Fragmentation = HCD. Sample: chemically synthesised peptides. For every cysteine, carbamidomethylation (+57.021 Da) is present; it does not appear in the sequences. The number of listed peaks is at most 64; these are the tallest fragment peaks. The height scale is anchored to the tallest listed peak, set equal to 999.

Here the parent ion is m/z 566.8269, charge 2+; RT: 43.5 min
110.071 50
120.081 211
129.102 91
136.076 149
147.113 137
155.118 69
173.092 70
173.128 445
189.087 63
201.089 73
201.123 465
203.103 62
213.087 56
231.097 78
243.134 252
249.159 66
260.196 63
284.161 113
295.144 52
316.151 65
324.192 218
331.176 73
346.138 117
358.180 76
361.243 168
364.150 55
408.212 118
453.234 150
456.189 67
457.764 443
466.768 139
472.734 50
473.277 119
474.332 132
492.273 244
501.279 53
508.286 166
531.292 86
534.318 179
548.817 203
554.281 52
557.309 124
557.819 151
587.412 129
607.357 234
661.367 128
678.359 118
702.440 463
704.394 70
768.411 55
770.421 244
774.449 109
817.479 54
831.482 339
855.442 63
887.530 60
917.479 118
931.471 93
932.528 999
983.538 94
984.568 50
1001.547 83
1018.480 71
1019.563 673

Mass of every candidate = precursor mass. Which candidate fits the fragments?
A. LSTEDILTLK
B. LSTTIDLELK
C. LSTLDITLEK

Answer A: LSTEDILTLK.

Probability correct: 99%
Peak annotations: [(147.113, "y1"), (260.196, "y2"), (361.243, "y3"), (474.332, "y4"), (587.412, "y5"), (702.440, "y6"), (831.482, "y7"), (932.528, "y8"), (466.768, "y8++"), (1019.563, "y9"), (201.123, "b2"), (129.102, "y1-H2O"), (457.764, "y8-H2O++"), (1001.547, "y9-H2O"), (501.279, "y9-H2O++"), (284.161, "b3-H2O"), (855.442, "b8-H2O"), (173.128, "a2"), (557.819, "precursor-H2O++"), (189.087, "internal ST"), (203.103, "internal TE-CO"), (213.087, "internal TE-H2O"), (231.097, "internal TE")]